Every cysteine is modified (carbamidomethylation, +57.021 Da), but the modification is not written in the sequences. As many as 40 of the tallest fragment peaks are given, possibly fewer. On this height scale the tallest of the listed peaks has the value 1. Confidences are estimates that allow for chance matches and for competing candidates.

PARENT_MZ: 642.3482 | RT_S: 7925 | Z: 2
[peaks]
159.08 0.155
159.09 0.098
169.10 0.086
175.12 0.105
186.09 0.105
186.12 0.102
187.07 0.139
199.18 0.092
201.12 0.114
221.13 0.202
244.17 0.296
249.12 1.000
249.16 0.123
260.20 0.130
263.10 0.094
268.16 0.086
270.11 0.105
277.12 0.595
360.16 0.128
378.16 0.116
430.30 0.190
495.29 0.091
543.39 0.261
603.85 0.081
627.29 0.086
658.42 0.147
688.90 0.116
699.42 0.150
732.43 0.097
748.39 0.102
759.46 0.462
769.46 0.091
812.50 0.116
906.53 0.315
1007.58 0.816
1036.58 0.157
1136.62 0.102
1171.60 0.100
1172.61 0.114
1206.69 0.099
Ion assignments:
y2: 260.20
y4: 430.30
y5: 543.39
y6: 658.42
y7: 759.46
y8: 906.53
y9: 1007.58
y10: 1136.62
b2: 277.12
b3: 378.16
y9-H2O²⁺: 495.29
b3-H2O: 360.16
a2: 249.12
Peptide call: FETFTDLGLIK 0.99
PTMs: none; Elemental formula: C61H94N12O18; Monoisotopic mass: 1282.6809 Da; Precursor mass error: +0.7 ppm; Intensity explained: 58%; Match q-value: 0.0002; Protein match: Mannose-1-phosphate guanyltransferase (mpg, O66933); Position in protein: 517-527; Species: Aquifex aeolicus; Observed mass: 1282.682 Da

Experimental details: Sampled organism(s): Aquifex aeolicus. Sample conditions: strain: VF5; material: cells; medium: SME mineral medium with thiosulfate under H2/CO2; time: late exponential phase; extract: total protein extract (5% SDS), S-Trap digestion. Digestion was done with trypsin. The spectra come from Q Exactive, and fragmentation was by HCD.